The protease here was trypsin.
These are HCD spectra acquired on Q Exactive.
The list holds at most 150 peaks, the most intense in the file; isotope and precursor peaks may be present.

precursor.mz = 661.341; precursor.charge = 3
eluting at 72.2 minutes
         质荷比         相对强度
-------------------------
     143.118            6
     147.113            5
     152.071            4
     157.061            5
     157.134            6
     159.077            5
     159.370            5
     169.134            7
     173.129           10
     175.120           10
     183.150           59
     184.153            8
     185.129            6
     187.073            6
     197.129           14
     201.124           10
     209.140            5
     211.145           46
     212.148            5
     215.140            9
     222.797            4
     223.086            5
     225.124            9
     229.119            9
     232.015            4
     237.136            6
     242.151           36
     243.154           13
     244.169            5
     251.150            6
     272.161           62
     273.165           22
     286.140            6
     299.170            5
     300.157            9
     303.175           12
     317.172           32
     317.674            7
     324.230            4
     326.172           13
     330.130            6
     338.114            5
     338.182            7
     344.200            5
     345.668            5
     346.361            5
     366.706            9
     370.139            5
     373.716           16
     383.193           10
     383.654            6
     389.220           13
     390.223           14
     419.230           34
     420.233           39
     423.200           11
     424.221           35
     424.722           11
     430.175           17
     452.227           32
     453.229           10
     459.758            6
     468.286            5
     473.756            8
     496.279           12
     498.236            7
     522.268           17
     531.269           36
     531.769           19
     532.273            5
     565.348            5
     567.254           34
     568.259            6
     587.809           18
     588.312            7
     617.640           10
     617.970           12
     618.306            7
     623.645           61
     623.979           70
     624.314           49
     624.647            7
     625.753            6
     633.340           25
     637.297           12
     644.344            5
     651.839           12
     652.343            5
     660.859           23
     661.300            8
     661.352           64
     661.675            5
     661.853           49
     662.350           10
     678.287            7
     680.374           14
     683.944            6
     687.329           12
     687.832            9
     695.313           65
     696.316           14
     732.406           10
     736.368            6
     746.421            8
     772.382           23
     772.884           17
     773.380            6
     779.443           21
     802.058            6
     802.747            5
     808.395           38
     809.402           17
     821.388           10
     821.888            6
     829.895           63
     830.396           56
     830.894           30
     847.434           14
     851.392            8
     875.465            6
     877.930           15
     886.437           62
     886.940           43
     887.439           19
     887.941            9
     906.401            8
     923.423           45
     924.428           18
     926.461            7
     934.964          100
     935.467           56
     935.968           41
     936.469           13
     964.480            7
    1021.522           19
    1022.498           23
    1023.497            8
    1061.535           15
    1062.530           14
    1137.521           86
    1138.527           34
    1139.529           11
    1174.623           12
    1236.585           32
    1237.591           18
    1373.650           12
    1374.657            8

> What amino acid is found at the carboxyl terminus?
Arginine (R).

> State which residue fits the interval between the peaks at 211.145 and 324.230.
It works out to 113.085, which fits leucine or isoleucine (L/I) (residue mass 113.084).

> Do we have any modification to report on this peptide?
No, nothing to report.

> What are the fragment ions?
175.120 y1, 338.182 y2, 452.227 y3, 567.254 y4, 695.313 y5, 808.395 y6, 923.423 y7, 1022.498 y8, 1137.521 y9, 1236.585 y10, 1373.650 y11, 687.329 y11(2+), 772.382 y13(2+), 829.895 y14(2+), 886.437 y15(2+), 934.964 y16(2+), 623.645 y16(3+), 211.145 b2, 324.230 b3, 496.279 b5, 746.421 b7, 373.716 b7(2+), 1174.623 b11, 587.809 b11(2+), 678.287 y5-NH3, 906.401 y7-NH3, 821.388 y14-NH3(2+), 877.930 y15-NH3(2+), 183.150 a2, 468.286 a5, 201.124 int. ID-CO, 209.140 int. HV-CO, 229.119 int. ID, 237.136 int. HV, 242.151 int. IQ, 251.150 int. LH, 286.140 int. IDG, 326.172 int. PID, 330.130 int. DVD, 383.193 int. PIDG, 423.200 int. DGLH, 633.340 int. PIDGLH, 184.153 a2+i, 212.148 b2+i, 243.154 int. IQ+i, 453.229 y3+i, 568.259 y4+i, 588.312 b11(2+)+i, 623.979 y16(3+)+i, 624.314 y16(3+)+2i, 624.647 y16(3+)+3i, 687.832 y11(2+)+i, 696.316 y5+i, 772.884 y13(2+)+i, 773.380 y13(2+)+2i, 809.402 y6+i, 821.888 y14-NH3(2+)+i, 830.396 y14(2+)+i, 830.894 y14(2+)+2i, 886.940 y15(2+)+i, 887.439 y15(2+)+2i, 887.941 y15(2+)+3i, 924.428 y7+i, 935.467 y16(2+)+i, 935.968 y16(2+)+2i, 936.469 y16(2+)+3i, 1023.497 y8+i, 1138.527 y9+i, 1139.529 y9+2i, 1237.591 y10+i, 1374.657 y11+i

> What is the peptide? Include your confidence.
IPIDGLHVDVDIQDNYR
Conf.: firm, 99%
Close rivals: none close